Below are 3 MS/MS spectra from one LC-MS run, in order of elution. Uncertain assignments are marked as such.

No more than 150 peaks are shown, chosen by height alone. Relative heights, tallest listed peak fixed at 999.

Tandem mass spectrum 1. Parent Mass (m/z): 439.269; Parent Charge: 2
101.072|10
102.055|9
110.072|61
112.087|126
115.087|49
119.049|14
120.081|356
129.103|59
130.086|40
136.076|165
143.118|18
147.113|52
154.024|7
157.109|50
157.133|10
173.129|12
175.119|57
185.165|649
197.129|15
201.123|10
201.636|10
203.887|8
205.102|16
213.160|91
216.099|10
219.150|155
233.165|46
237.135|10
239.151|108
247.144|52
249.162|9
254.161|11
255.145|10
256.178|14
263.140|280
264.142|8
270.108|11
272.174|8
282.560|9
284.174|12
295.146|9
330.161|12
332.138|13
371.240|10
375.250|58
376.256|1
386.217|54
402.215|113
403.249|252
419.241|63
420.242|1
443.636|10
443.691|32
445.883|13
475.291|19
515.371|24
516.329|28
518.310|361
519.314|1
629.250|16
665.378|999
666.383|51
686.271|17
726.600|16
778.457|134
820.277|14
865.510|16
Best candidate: VIFVRPF - highly likely, 90%
Modified residues: none
Molecular formula: C45H68N10O8
Cleavages seen: 5 of 6
Measured neutral mass: 876.523 Da
Ions assigned:
y5	665.378
a2	185.165
y4	518.310
F immonium	120.081
y2	263.140
int. FVR	403.249
int. FV-CO	219.150
y6	778.457
R-NH3 immonium	112.087
y3-NH3	402.215
b2	213.160
y3	419.241
int. FV	247.144
y5 isotope	666.383
int. IFVR	516.329
int. VR	256.178
int. RP	254.161
y2 isotope	264.142
y3 isotope	420.242
y4 isotope	519.314

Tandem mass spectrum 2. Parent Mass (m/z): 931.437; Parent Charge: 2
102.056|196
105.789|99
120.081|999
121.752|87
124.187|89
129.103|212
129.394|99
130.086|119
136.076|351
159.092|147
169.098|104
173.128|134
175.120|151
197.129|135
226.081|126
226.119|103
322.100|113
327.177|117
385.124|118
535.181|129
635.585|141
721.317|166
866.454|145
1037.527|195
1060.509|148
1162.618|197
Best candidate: none found
Measured neutral mass: 1860.859 Da

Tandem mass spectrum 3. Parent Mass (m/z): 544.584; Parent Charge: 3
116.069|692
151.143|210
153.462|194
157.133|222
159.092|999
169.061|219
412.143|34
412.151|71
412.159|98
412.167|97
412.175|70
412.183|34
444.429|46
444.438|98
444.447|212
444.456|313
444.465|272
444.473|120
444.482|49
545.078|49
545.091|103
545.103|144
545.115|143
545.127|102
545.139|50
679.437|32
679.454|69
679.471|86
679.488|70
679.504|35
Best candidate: unassigned
Measured neutral mass: 1630.730 Da

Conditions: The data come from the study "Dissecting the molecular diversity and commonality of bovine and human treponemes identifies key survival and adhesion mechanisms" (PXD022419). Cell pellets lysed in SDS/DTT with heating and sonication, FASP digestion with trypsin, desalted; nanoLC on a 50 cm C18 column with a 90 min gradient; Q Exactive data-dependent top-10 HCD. Sample details: material: cell pellet. Enzyme used for proteolysis: trypsin. Mass spectrometer: Q Exactive.